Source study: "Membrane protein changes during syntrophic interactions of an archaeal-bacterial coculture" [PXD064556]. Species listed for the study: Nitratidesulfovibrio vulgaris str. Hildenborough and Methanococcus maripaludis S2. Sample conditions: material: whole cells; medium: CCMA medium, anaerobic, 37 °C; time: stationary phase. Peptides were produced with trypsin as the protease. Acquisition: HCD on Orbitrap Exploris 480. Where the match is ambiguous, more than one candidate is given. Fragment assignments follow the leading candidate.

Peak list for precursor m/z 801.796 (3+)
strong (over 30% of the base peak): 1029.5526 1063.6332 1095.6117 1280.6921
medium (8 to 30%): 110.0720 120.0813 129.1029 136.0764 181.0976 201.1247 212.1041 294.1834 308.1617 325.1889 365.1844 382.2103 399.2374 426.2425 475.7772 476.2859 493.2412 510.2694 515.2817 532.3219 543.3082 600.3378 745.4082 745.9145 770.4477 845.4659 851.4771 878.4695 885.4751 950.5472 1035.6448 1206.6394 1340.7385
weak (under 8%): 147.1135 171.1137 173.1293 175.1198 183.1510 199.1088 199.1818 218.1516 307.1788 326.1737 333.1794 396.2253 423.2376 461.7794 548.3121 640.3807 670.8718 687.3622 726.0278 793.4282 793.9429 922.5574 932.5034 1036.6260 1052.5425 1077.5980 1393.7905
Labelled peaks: 175.1198 -> y1 +R | 845.4659 -> y7 | 423.2376 -> y7++ | 932.5034 -> y8 +S | 1029.5526 -> y9 +P | 515.2817 -> y9++ | 1340.7385 -> y12 +PTL | 670.8718 -> y12++ | 171.1137 -> b2 +IG | 640.3807 -> b6 | 851.4771 -> b8 +PN | 426.2425 -> b8++ | 950.5472 -> b9 +V | 475.7772 -> b9++ | 1063.6332 -> b10 +L | 532.3219 -> b10++ | 922.5574 -> a9 | 382.2103 -> internal APNV | 399.2374 -> internal RIE | 120.0813 -> imm F
Candidates:
- IGRIEAPNVLPTLPSPLQQGFR: 90%
Chemical formula: C109H179N31O30
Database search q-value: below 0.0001
Protein's organism: Nitratidesulfovibrio vulgaris